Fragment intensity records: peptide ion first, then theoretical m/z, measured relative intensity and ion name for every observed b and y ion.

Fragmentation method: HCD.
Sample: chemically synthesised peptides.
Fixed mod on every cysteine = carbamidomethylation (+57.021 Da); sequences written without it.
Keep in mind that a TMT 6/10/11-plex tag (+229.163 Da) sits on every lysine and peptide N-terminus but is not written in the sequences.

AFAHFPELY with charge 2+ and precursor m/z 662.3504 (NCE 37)
182.081 6 y1
295.165 9 y2
301.207 7 b1
328.690 62 b4²⁺
402.224 25 b5²⁺
448.276 22 b2
450.750 5 b6²⁺
515.271 24 b7²⁺
519.313 99 b3
521.261 11 y4
571.813 2 b8²⁺
656.372 100 b4
668.329 2 y5
803.440 27 b5
1029.536 1 b7

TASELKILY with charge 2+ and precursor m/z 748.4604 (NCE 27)
331.218 8 b1
402.255 6 b2
489.287 2 b3
544.839 30 b6²⁺
601.381 58 b7²⁺
618.330 9 b4
657.924 100 b8²⁺
731.414 6 b5
765.507 7 y4
878.591 9 y5
1007.634 3 y6
1094.666 7 y7
1165.703 10 y8

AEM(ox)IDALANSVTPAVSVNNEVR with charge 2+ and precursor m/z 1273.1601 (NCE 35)
175.119 31 y1
274.187 28 y2
301.207 33 b1
403.230 3 y3
430.250 64 b2
517.273 8 y4
577.285 22 b3
631.316 17 y5
690.369 11 b4
730.384 8 y6
805.396 42 b5
817.416 39 y7
876.433 25 b6
916.485 11 y8
987.522 6 y9
989.518 25 b7
1060.555 17 b8
1084.575 100 y10
1174.598 8 b9
1185.622 47 y11
1261.630 8 b10
1284.691 22 y12
1360.698 6 b11
1371.723 31 y13
1461.746 11 b12
1485.766 36 y14
1556.803 53 y15
1558.798 11 b13
1669.887 22 y16
1740.924 53 y17
1855.951 19 y18
1969.035 6 y19

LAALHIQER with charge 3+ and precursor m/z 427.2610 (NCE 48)
175.119 29 y1
304.162 5 y2
341.685 2 y5²⁺
343.254 57 b1
414.291 100 b2
432.220 14 y3
485.328 64 b3
545.304 17 y4
598.413 10 b4
682.363 3 y5

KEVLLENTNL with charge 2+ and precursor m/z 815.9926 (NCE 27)
246.145 16 y2
347.193 10 y3
461.235 9 y4
521.357 32 b5²⁺
585.879 51 b6²⁺
587.428 6 b1
590.278 5 y5
642.900 58 b7²⁺
693.424 100 b8²⁺
703.362 4 y6
716.471 7 b2
750.445 98 b9²⁺
928.623 13 b4
1041.707 12 b5
1170.750 14 b6
1284.793 7 b7
1385.840 4 b8

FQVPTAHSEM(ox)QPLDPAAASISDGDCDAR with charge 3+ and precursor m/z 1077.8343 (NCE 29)
175.119 5 y1
246.156 31 y2
361.183 2 y3
377.239 7 b1
505.297 15 b2
505.785 11 b7²⁺
521.214 18 y4
549.301 14 b8²⁺
604.366 33 b3
613.822 22 b9²⁺
687.340 24 b10²⁺
693.262 40 y6
703.304 4 y14²⁺
751.369 42 b11²⁺
799.895 4 b12²⁺
802.466 10 b5
808.289 5 y7
856.437 9 b13²⁺
865.886 3 y17²⁺
873.503 28 b6
895.321 15 y8
913.951 46 b14²⁺
962.477 2 b15²⁺
997.996 4 b16²⁺
1008.405 7 y9
1010.562 19 b7
1033.514 3 b17²⁺
1069.033 5 b18²⁺
1095.437 17 y10
1097.594 4 b8
1166.474 18 y11
1226.637 8 b9
1237.511 16 y12
1308.548 6 y13
1373.672 4 b10
1405.601 100 y14
1501.731 5 b11
1520.628 12 y15
1633.712 3 y16
1730.765 20 y17
1826.894 3 b14

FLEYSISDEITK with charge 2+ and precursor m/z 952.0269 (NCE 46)
376.276 25 y1
377.239 100 b1
477.323 24 y2
490.323 46 b2
590.407 7 y3
619.365 75 b3
719.450 7 y4
782.429 23 b4
834.477 3 y5
869.461 17 b5
921.509 4 y6
982.545 2 b6
1069.577 1 b7
1184.604 7 b8
1313.646 2 b9